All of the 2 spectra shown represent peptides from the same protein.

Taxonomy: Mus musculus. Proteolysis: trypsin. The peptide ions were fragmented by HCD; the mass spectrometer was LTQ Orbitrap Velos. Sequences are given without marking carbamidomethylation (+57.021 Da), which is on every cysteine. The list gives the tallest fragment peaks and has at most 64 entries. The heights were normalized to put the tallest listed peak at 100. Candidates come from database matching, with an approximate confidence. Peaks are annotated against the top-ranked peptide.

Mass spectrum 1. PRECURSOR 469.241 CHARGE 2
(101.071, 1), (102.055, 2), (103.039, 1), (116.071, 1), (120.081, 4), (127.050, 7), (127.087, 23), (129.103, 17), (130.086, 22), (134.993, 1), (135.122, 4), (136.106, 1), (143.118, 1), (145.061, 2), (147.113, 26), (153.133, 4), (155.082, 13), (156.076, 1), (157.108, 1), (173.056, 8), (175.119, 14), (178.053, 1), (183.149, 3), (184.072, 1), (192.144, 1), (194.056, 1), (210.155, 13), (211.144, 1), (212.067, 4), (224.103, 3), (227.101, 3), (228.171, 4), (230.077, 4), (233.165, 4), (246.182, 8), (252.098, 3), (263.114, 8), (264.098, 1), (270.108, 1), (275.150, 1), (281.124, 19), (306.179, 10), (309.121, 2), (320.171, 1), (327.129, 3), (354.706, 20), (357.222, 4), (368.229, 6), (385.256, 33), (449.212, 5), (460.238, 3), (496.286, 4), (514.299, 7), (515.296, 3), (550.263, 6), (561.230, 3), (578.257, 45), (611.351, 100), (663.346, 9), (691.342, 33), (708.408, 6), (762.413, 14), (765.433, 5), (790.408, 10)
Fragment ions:
m/z 175.12: y1 +R
m/z 385.26: y3 +PL
m/z 514.30: y4 +E
m/z 611.35: y5 +P
m/z 306.18: y5++
m/z 708.41: y6 +P
m/z 354.71: y6++
m/z 765.43: y7 +G
m/z 173.06: b2 +GD
m/z 230.08: b3 +G
m/z 327.13: b4 +P
m/z 157.11: y1-H2O
m/z 368.23: y3-NH3
m/z 496.29: y4-H2O
m/z 212.07: b3-H2O
m/z 309.12: b4-H2O
m/z 145.06: a2
m/z 460.24: prec-H2O++
m/z 127.09: int GP-CO
m/z 155.08: int GP
m/z 183.15: int PL-CO
m/z 211.14: int PL
m/z 227.10: int PE
m/z 270.11: int DGP
m/z 102.06: imm E
Peptide call: GDGPPEPLR 99%

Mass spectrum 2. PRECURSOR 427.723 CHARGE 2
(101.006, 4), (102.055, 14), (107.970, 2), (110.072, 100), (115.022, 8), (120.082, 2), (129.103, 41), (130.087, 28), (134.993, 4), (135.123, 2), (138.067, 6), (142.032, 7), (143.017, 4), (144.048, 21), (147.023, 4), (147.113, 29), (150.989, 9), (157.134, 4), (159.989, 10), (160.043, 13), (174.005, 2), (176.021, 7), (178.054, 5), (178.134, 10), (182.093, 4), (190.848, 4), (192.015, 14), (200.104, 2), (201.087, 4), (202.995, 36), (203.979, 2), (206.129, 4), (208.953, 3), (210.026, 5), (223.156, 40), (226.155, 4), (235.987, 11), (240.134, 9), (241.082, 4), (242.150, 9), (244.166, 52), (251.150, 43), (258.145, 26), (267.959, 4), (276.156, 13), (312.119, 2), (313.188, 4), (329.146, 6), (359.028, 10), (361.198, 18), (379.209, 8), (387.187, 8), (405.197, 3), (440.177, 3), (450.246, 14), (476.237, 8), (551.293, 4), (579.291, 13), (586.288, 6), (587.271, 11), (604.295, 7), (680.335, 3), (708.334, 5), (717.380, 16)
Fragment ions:
m/z 147.11: y1 +K
m/z 276.16: y2 +E
m/z 405.20: y3 +E
m/z 476.24: y4 +A
m/z 604.30: y5 +Q
m/z 717.38: y6 +L
m/z 251.15: b2 +HL
m/z 379.21: b3 +Q
m/z 450.25: b4 +A
m/z 579.29: b5 +E
m/z 708.33: b6 +E
m/z 129.10: y1-H2O
m/z 130.09: y1-NH3
m/z 258.15: y2-H2O
m/z 387.19: y3-H2O
m/z 586.29: y5-H2O
m/z 587.27: y5-NH3
m/z 361.20: b3-H2O
m/z 223.16: a2
m/z 551.29: a5
m/z 680.34: a6
m/z 200.10: int QA
m/z 201.09: int AE
m/z 242.15: int LQ
m/z 313.19: int LQA
m/z 329.15: int QAE
m/z 102.06: imm E
m/z 110.07: imm H
Peptide call: HLQAEEK 99%

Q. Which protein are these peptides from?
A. E3 ubiquitin-protein ligase TRIM35 (Trim35, Q8C006).

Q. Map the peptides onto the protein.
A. HLQAEEK (217-223), GDGPPEPLR (479-487).

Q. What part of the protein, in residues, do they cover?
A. 16 of 501 residues; coverage 3%.